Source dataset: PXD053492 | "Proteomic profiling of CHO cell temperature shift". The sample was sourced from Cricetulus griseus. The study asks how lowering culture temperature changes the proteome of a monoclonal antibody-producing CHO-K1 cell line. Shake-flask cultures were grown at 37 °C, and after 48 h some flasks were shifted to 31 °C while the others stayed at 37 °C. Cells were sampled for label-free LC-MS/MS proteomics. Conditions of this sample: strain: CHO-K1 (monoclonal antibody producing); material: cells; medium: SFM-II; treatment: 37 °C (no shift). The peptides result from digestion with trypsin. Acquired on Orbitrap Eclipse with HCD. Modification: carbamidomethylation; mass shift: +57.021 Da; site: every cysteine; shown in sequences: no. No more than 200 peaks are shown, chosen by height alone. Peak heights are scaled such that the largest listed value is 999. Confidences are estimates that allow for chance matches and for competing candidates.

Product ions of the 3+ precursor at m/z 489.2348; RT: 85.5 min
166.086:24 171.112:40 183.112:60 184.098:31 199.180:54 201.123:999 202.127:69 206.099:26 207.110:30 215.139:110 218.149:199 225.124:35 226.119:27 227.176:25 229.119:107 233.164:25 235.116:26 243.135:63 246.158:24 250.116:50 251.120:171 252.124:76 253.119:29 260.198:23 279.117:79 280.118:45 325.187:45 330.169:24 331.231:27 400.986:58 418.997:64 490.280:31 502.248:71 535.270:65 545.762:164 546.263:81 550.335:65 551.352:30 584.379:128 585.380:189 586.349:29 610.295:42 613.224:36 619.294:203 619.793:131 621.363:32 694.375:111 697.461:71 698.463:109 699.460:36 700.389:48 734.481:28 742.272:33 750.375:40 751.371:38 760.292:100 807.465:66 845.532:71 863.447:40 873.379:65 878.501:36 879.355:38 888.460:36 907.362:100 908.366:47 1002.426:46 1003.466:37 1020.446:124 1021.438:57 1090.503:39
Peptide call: DLFSDGHSEFLKA
Assignment confidence: high
Alternative assignments: none in contention
Matched intensity: 43%
Bonds covered: 7 of 12
Measured neutral mass: 1464.683 Da
Specificity: one end was not made by the enzyme
Order not shown by the fragments: D1-L2, G6-H7, S8-F10, K12-A13
Matched peaks: a2 201.123 | a2 isotope 202.127 | y2 218.149 | b2 229.119 | y3 331.231 | y9 2+ 502.248 | y10 2+ 545.762 | y10 2+ isotope 546.263 | y11-H2O 2+ 610.295 | y11 2+ 619.294 | y11 2+ isotope 619.793 | y6 694.375 | y8 888.460 | y9 1003.466 | y10 1090.503